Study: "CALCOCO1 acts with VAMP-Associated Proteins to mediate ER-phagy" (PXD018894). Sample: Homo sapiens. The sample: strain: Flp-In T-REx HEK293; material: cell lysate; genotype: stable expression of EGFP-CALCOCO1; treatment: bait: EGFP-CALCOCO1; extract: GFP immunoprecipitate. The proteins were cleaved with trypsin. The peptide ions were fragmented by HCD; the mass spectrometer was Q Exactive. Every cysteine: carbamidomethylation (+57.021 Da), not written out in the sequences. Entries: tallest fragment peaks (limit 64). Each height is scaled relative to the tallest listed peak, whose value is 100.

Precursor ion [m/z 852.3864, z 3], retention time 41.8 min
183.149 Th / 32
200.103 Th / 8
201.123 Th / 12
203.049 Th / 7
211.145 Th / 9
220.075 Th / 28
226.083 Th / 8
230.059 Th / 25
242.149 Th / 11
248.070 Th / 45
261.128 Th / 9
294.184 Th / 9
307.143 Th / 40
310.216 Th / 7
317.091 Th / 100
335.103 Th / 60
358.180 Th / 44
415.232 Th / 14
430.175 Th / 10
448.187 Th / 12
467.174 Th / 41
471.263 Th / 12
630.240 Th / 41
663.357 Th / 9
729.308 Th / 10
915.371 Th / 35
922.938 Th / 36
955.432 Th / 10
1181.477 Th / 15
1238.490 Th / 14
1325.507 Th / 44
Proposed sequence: CSSLQAPIM(ox)LLSGHEGEVYCCK
P(correct): 99%
Mods: oxidation on M9; Molecular formula: C106H171N29O36S4; Monoisotopic mass: 2554.1324 Da; Precursor mass error: +1.9 ppm; Matched intensity: 81%; Cleavages seen: 10 of 21; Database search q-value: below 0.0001; Protein's organism: Homo sapiens; Neutral mass: 2554.137 Da
Ion assignments:
183.149 Th / 32 internal PI-CO
200.103 Th / 8 internal QA
201.123 Th / 12 internal SL
203.049 Th / 7 n/a
211.145 Th / 9 internal PI
220.075 Th / 28 a2
226.083 Th / 8 n/a
230.059 Th / 25 b2-H2O
242.149 Th / 11 internal LQ
248.070 Th / 45 b2
261.128 Th / 9 internal IM(ox)
294.184 Th / 9 n/a
307.143 Th / 40 y2
310.216 Th / 7 n/a
317.091 Th / 100 b3-H2O
335.103 Th / 60 b3
358.180 Th / 44 internal PIM(ox)
415.232 Th / 14 n/a
430.175 Th / 10 b4-H2O
448.187 Th / 12 b4
467.174 Th / 41 y3
471.263 Th / 12 internal PIM(ox)L
630.240 Th / 41 y4
663.357 Th / 9 n/a
729.308 Th / 10 y5
915.371 Th / 35 y7
922.938 Th / 36 n/a
955.432 Th / 10 n/a
1181.477 Th / 15 y9
1238.490 Th / 14 y10
1325.507 Th / 44 n/a